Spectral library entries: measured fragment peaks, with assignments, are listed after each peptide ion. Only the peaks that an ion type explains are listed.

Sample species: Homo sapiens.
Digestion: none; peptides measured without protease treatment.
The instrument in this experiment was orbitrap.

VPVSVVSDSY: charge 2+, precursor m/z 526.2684
[136.08,96%] (imm Y)
[169.13,15%] (a2)
[182.08,100%] (y1)
[197.13,19%] (b2)
[251.10,5%] (y2-H2O)
[266.15,9%] (int. PVS-H2O)
[268.17,3%] (int. VSV-H2O)
[269.11,12%] (y2)
[272.09,2%] (int. SDS-H2O)
[284.16,9%] (int. PVS)
[286.18,4%] (int. VSV)
[290.10,3%] (int. SDS)
[296.20,6%] (b3)
[355.24,4%] (a4)
[365.22,22%] (b4-H2O)
[366.13,2%] (y3-H2O)
[383.23,21%] (b4)
[454.30,10%] (a5)
[464.29,18%] (b5-H2O)
[482.30,24%] (b5)
[553.37,3%] (a6)
[581.37,7%] (b6)
[650.39,3%] (b7-H2O)
[765.42,2%] (b8-H2O)
[783.43,5%] (b8)
How sure: confident

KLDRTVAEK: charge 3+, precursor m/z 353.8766
[129.10,100%] (y1-H2O)
[130.09,37%] (y1-NH3)
[147.11,31%] (y1)
[258.15,9%] (y2-H2O)
[276.16,3%] (y2)
[347.19,6%] (y3)
[348.71,4%] (b6-NH3 2+)
[352.21,2%] (y6 2+)
[357.22,3%] (b6 2+)
[384.23,3%] (b7-NH3 2+)
[400.72,3%] (y7-H2O 2+)
[428.26,3%] (int. RTVA)
[472.25,2%] (int. DRTV)
[486.27,5%] (int. LDRT)
[513.32,2%] (b4)
[597.34,9%] (b5-NH3)
[696.41,2%] (b6-NH3)
[767.44,3%] (b7-NH3)
[818.44,11%] (y7)
[913.52,9%] (b8)
[931.52,44%] (y8)
How sure: confident

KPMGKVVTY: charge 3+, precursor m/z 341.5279
[136.08,100%] (imm Y)
[182.08,28%] (y1)
[226.16,6%] (b2)
[357.20,3%] (b3)
[414.22,7%] (b4)
[416.23,3%] (int. MGKV)
[513.29,3%] (int. PMGKV)
[525.29,1%] (b5-NH3)
[542.31,7%] (b5)
[612.36,3%] (int. PMGKVV)
[613.39,2%] (a6)
[623.37,4%] (b6-H2O)
[641.38,7%] (b6)
How sure: confident

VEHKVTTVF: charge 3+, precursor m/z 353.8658
[120.08,100%] (imm F)
[166.09,44%] (y1)
[201.12,13%] (a2)
[229.12,4%] (b2)
[348.17,2%] (b3-H2O)
[366.18,8%] (b3)
[395.20,1%] (int. EHK)
[476.26,2%] (b4-H2O)
[494.27,8%] (b4)
[565.35,1%] (a5)
[575.33,3%] (b5-H2O)
[593.34,7%] (b5)
[676.38,3%] (b6-H2O)
[694.39,2%] (b6)
[777.43,6%] (b7-H2O)
How sure: confident